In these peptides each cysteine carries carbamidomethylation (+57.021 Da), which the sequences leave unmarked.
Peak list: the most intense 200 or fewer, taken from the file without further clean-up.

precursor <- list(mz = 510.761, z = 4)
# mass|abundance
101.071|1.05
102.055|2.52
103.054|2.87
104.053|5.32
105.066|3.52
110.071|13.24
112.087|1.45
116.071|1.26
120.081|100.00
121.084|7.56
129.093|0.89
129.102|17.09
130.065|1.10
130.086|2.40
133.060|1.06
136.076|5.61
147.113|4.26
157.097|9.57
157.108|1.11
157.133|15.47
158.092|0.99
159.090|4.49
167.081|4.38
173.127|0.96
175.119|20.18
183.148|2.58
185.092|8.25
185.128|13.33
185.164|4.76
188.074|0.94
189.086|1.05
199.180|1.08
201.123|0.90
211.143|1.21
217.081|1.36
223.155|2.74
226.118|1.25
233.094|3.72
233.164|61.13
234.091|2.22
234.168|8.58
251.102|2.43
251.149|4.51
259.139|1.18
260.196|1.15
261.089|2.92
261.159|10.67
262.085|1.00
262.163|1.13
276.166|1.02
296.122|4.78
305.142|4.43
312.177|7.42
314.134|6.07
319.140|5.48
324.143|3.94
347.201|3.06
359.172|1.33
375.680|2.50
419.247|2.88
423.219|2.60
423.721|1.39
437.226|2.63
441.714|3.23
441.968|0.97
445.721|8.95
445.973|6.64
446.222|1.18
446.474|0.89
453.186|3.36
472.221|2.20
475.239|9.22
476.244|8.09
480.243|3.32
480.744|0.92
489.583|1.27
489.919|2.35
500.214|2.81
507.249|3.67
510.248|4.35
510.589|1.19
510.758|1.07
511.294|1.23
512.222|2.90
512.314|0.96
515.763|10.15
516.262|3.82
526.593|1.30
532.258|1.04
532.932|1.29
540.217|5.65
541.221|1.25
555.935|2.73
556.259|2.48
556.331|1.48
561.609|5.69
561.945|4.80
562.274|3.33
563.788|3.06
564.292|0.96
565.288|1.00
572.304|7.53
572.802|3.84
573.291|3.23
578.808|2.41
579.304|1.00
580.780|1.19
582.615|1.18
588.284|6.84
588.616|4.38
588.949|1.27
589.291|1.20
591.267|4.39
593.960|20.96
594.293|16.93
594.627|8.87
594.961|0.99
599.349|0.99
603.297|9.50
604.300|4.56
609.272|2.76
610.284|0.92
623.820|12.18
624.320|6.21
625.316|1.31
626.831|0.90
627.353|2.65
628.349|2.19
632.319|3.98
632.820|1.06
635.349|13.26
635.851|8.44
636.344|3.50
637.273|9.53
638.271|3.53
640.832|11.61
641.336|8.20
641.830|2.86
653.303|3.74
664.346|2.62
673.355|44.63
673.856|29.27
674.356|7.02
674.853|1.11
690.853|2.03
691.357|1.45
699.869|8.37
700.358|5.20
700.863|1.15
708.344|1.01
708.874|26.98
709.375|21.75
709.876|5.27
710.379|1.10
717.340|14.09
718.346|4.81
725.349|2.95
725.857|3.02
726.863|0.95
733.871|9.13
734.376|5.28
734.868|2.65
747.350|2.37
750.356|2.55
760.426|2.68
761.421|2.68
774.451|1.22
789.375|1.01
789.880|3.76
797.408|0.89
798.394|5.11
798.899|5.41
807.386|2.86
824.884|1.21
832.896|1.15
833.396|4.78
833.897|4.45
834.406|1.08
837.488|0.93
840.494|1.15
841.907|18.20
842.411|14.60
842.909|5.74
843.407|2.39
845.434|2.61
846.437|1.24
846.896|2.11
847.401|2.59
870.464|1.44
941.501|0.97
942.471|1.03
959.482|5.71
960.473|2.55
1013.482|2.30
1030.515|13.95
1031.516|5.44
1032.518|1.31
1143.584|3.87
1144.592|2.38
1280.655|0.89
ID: FLPSEWHIANKNQYHR - confident
PTMs: none
Chemical formula: C94H134N28O24
Theoretical neutral mass: 2039.0126 Da
Intensity explained: 59%
From protein: Tektin-1 (TEKT1, Q969V4)
Organism: Homo sapiens
Neutral mass: 2039.015 Da
Residues the ladder does not order: F1-L2
Ion assignments: 101.071 is Q immonium, 102.055 is E immonium, 110.071 is H immonium, 112.087 is R-NH3 immonium, 120.081 is F immonium, 121.084 is F immonium M+1, 136.076 is Y immonium, 157.097 is int. PS-CO, 157.108 is y1-H2O, 158.092 is y1-NH3, 159.090 is W immonium, 167.081 is int. PS-H2O, 175.119 is y1, 183.148 is int. LP-CO, 185.092 is int. PS, 189.086 is int. SE-CO, 211.143 is int. LP, 217.081 is int. SE, 223.155 is int. HI-CO, 233.164 is a2, 234.168 is a2 M+1, 251.149 is int. HI, 261.159 is b2, 262.163 is b2 M+1, 296.122 is int. PSE-H2O, 312.177 is y2, 314.134 is int. PSE, 324.143 is int. WH, 359.172 is y5^2, 423.219 is y6^2, 423.721 is y6^2 M+1, 437.226 is int. WHI, 445.721 is y14^4, 445.973 is y14^4 M+1, 446.222 is y14^4 M+2, 446.474 is y14^4 M+3, 453.186 is int. EWH, 475.239 is y3, 480.243 is y7^2, 480.744 is y7^2 M+1, 489.583 is y11^3, 500.214 is int. PSEW, 507.249 is y8-NH3^2, 510.758 is prec^4, 515.763 is y8^2, 516.262 is y8^2 M+1, 540.217 is int. SEWH, 541.221 is int. SEWH M+1, 561.609 is y13^3, 561.945 is y13^3 M+1, 562.274 is y13^3 M+2, 563.788 is y9-NH3^2, 564.292 is y9-NH3^2 M+1, 572.304 is y9^2, 572.802 is y9^2 M+1, 593.960 is y14^3, 594.293 is y14^3 M+1, 594.627 is y14^3 M+2, 594.961 is y14^3 M+3, 603.297 is y4, 604.300 is y4 M+1, 632.319 is y10-NH3^2, 632.820 is y10-NH3^2 M+1, 637.273 is int. PSEWH, 638.271 is int. PSEWH M+1, 640.832 is y10^2, 641.336 is y10^2 M+1, 717.340 is y5, 718.346 is y5 M+1, 733.871 is y11^2, 734.376 is y11^2 M+1, 750.356 is int. PSEWHI, 789.880 is y12-NH3^2, 798.394 is y12^2, 798.899 is y12^2 M+1, 832.896 is y13-H2O^2, 833.396 is y13-NH3^2, 833.897 is y13-NH3^2 M+1, 834.406 is y13-NH3^2 M+2, 841.907 is y13^2, 842.411 is y13^2 M+1, 842.909 is y13^2 M+2, 843.407 is y13^2 M+3, 845.434 is y6, 846.437 is y6 M+1, 959.482 is y7, 1013.482 is y8-NH3, 1030.515 is y8, 1031.516 is y8 M+1, 1032.518 is y8 M+2, 1280.655 is y10
Likely also present: LAVTRLEGVDEATR (3+), giving 185.128 is b2, 276.166 is y2, 347.201 is y3, 476.244 is y4, 591.267 is y5, 840.494 is b8

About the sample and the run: In terms of species, the sample is from Homo sapiens. Experimental condition: material: ejaculated spermatozoa. The peptides result from digestion with trypsin. Which fragmentation method? HCD.